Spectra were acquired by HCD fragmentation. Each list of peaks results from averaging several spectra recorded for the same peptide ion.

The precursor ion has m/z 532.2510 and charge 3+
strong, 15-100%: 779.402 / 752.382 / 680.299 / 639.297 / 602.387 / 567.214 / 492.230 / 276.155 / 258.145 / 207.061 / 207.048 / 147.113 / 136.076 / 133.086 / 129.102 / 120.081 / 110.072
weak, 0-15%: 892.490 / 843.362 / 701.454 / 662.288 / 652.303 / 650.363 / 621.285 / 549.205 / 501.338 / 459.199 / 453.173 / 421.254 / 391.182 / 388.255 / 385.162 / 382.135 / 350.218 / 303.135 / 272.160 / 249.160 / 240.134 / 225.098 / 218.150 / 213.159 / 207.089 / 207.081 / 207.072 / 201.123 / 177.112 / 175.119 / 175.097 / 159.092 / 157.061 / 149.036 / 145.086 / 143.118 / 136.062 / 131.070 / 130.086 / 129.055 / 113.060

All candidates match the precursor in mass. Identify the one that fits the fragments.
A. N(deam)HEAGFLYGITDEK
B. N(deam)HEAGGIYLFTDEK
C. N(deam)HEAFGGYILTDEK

Option B. Series b and y, matched ions: 6 for A, 11 for B and 6 for C.

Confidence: 0.99
Annotation:
147.113  y1+
276.155  y2+
391.182  y3+
492.230  y4+
639.297  y5+
752.382  y6+
382.135  b3+
453.173  b4+
567.214  b6+
680.299  b7+
843.362  b8+
129.102  y1-H2O+
130.086  y1-NH3+
258.145  y2-H2O+
621.285  y5-H2O+
549.205  b6-H2O+
662.288  b7-H2O+
225.098  a2+
652.303  a7+
110.072  imm(H)
120.081  imm(F)
136.076  imm(Y)